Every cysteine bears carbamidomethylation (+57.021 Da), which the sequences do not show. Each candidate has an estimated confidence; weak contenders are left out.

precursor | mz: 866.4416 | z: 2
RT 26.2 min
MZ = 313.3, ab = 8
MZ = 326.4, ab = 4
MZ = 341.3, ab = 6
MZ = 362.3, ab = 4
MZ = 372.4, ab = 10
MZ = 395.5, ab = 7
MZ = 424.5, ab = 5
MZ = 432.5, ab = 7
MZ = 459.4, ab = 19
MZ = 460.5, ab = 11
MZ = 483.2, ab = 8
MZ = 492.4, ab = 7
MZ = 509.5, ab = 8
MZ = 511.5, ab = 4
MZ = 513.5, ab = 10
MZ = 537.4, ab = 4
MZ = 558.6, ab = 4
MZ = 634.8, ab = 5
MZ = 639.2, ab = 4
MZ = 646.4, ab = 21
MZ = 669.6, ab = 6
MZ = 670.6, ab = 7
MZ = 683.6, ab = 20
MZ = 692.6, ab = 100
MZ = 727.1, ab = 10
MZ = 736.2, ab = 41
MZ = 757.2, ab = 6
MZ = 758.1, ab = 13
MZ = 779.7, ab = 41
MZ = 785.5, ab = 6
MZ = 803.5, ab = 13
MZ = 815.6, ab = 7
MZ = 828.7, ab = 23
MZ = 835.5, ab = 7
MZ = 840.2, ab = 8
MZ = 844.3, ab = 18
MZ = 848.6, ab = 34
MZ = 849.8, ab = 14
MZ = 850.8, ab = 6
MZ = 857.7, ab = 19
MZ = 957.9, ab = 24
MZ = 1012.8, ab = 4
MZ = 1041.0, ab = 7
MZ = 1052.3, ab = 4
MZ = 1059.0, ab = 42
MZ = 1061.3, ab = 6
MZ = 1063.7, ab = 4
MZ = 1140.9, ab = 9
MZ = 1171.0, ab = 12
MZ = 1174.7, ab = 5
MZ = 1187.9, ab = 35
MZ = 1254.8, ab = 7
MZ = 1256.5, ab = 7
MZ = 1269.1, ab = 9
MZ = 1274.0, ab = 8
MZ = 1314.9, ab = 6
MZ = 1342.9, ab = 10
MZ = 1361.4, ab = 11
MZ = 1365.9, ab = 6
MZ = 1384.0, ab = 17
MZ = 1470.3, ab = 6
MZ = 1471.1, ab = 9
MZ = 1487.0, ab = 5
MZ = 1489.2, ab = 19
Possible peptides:
1. SSSSPVETEAAQVSKPK (confidence 99%)
Calculated mass: 1730.8687 Da
Matched intensity: 59%
Backbone bonds with an ion: 11 of 16
Stretches of unproven order: P5-V6, A10-Q12, P16-K17
Interpreted peaks:
MZ = 313.3, ab = 8, ann = ?
MZ = 326.4, ab = 4, ann = ?
MZ = 341.3, ab = 6, ann = ?
MZ = 362.3, ab = 4, ann = ?
MZ = 372.4, ab = 10, ann = y3
MZ = 395.5, ab = 7, ann = ?
MZ = 424.5, ab = 5, ann = ?
MZ = 432.5, ab = 7, ann = ?
MZ = 459.4, ab = 19, ann = y4
MZ = 460.5, ab = 11, ann = ?
MZ = 483.2, ab = 8, ann = ?
MZ = 492.4, ab = 7, ann = ?
MZ = 509.5, ab = 8, ann = ?
MZ = 511.5, ab = 4, ann = ?
MZ = 513.5, ab = 10, ann = ?
MZ = 537.4, ab = 4, ann = ?
MZ = 558.6, ab = 4, ann = y5
MZ = 634.8, ab = 5, ann = ?
MZ = 639.2, ab = 4, ann = ?
MZ = 646.4, ab = 21, ann = a7
MZ = 669.6, ab = 6, ann = y6-NH3
MZ = 670.6, ab = 7, ann = ?
MZ = 683.6, ab = 20, ann = y13-H2O++
MZ = 692.6, ab = 100, ann = y13++
MZ = 727.1, ab = 10, ann = y14-H2O++
MZ = 736.2, ab = 41, ann = y14++
MZ = 757.2, ab = 6, ann = ?
MZ = 758.1, ab = 13, ann = ?
MZ = 779.7, ab = 41, ann = y15++
MZ = 785.5, ab = 6, ann = ?
MZ = 803.5, ab = 13, ann = ?
MZ = 815.6, ab = 7, ann = ?
MZ = 828.7, ab = 23, ann = y8
MZ = 835.5, ab = 7, ann = ?
MZ = 840.2, ab = 8, ann = ?
MZ = 844.3, ab = 18, ann = ?
MZ = 848.6, ab = 34, ann = ?
MZ = 849.8, ab = 14, ann = ?
MZ = 850.8, ab = 6, ann = ?
MZ = 857.7, ab = 19, ann = prec-H2O++
MZ = 957.9, ab = 24, ann = y9
MZ = 1012.8, ab = 4, ann = ?
MZ = 1041.0, ab = 7, ann = ?
MZ = 1052.3, ab = 4, ann = ?
MZ = 1059.0, ab = 42, ann = y10
MZ = 1061.3, ab = 6, ann = ?
MZ = 1063.7, ab = 4, ann = ?
MZ = 1140.9, ab = 9, ann = ?
MZ = 1171.0, ab = 12, ann = ?
MZ = 1174.7, ab = 5, ann = b12
MZ = 1187.9, ab = 35, ann = y11
MZ = 1254.8, ab = 7, ann = ?
MZ = 1256.5, ab = 7, ann = ?
MZ = 1269.1, ab = 9, ann = ?
MZ = 1274.0, ab = 8, ann = b13
MZ = 1314.9, ab = 6, ann = ?
MZ = 1342.9, ab = 10, ann = b14-H2O
MZ = 1361.4, ab = 11, ann = ?
MZ = 1365.9, ab = 6, ann = y13-H2O
MZ = 1384.0, ab = 17, ann = y13
MZ = 1470.3, ab = 6, ann = ?
MZ = 1471.1, ab = 9, ann = y14
MZ = 1487.0, ab = 5, ann = ?
MZ = 1489.2, ab = 19, ann = b15

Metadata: Sample species: Arabidopsis thaliana. Sample conditions: material: plasma membrane fraction, GFP-trap co-immunoprecipitate. Protease for the digest: trypsin. The peptide ions were fragmented by CID; the mass spectrometer was LTQ Orbitrap Elite. Fragments were measured at unit resolution, so match them within 0.5 m/z.